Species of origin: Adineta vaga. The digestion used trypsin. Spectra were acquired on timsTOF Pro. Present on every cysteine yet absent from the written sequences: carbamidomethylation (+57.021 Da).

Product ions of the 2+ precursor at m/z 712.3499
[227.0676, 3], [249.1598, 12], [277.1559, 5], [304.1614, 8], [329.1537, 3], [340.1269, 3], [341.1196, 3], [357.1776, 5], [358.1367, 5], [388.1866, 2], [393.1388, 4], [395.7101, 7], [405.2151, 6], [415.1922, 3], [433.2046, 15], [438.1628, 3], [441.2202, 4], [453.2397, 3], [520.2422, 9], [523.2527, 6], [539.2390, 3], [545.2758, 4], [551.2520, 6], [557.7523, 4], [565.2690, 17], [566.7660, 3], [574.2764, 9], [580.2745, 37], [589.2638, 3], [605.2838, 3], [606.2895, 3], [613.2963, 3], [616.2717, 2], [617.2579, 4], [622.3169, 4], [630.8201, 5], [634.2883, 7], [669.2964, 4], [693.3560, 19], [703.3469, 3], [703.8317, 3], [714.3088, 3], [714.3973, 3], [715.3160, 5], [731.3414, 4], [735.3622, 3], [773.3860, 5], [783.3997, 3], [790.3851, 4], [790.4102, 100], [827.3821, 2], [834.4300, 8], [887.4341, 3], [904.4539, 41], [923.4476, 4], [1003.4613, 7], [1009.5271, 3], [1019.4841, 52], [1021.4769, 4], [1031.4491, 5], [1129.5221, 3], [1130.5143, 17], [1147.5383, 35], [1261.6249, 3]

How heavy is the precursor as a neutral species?
By the relation M = (m/z − 1.00728) × 2, M is 1422.685 Da.

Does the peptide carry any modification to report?
None.

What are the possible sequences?
  YLQDNPLFEER (99%)

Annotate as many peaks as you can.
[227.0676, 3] ?, [249.1598, 12] a2, [277.1559, 5] b2, [304.1614, 8] y2, [329.1537, 3] ?, [340.1269, 3] ?, [341.1196, 3] ?, [357.1776, 5] internal LQD, [358.1367, 5] internal QDN, [388.1866, 2] b3-NH3, [393.1388, 4] ?, [395.7101, 7] y6^2, [405.2151, 6] b3, [415.1922, 3] y3-H2O, [433.2046, 15] y3, [438.1628, 3] ?, [441.2202, 4] ?, [453.2397, 3] ?, [520.2422, 9] b4, [523.2527, 6] ?, [539.2390, 3] ?, [545.2758, 4] ?, [551.2520, 6] ?, [557.7523, 4] ?, [565.2690, 17] y9-H2O^2, [566.7660, 3] ?, [574.2764, 9] y9^2, [580.2745, 37] y4, [589.2638, 3] ?, [605.2838, 3] ?, [606.2895, 3] a5, [613.2963, 3] ?, [616.2717, 2] b5-H2O, [617.2579, 4] b5-NH3, [622.3169, 4] ?, [630.8201, 5] y10^2, [634.2883, 7] b5, [669.2964, 4] ?, [693.3560, 19] y5, [703.3469, 3] prec-H2O^2, [703.8317, 3] prec-NH3^2, [714.3088, 3] b6-NH3, [714.3973, 3] ?, [715.3160, 5] ?, [731.3414, 4] b6, [735.3622, 3] ?, [773.3860, 5] y6-NH3, [783.3997, 3] ?, [790.3851, 4] ?, [790.4102, 100] y6, [827.3821, 2] b7-NH3, [834.4300, 8] ?, [887.4341, 3] y7-NH3, [904.4539, 41] y7, [923.4476, 4] ?, [1003.4613, 7] ?, [1009.5271, 3] ?, [1019.4841, 52] y8, [1021.4769, 4] ?, [1031.4491, 5] ?, [1129.5221, 3] y9-H2O, [1130.5143, 17] y9-NH3, [1147.5383, 35] y9, [1261.6249, 3] ?

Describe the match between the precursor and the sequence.
The mass error is +5.1 ppm, as the calculated m/z is 712.3462.